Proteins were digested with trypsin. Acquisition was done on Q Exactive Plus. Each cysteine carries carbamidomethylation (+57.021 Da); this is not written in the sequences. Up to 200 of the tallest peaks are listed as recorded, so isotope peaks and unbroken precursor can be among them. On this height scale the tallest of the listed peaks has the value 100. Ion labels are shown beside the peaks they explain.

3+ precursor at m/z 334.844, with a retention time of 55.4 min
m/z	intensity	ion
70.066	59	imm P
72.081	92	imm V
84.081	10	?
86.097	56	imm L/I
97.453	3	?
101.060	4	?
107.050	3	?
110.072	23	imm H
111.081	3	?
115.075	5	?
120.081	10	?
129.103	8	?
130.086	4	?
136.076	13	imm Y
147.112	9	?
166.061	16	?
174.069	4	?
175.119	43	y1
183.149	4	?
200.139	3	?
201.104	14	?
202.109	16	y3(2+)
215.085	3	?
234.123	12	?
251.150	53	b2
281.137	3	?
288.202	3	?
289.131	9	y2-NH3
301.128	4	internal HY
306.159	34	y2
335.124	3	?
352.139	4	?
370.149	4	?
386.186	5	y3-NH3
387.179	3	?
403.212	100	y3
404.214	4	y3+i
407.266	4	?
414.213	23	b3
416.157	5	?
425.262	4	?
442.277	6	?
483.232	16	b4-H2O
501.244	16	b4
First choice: IHYSVPMR
Probability correct: 99%
Could also be: none
Formula: C45H71N13O11S
Monoisotopic mass: 1001.5117 Da
Bonds covered: 6 of 7
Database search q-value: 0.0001
Observed mass: 1001.510 Da
Order taken from the database: I1-H2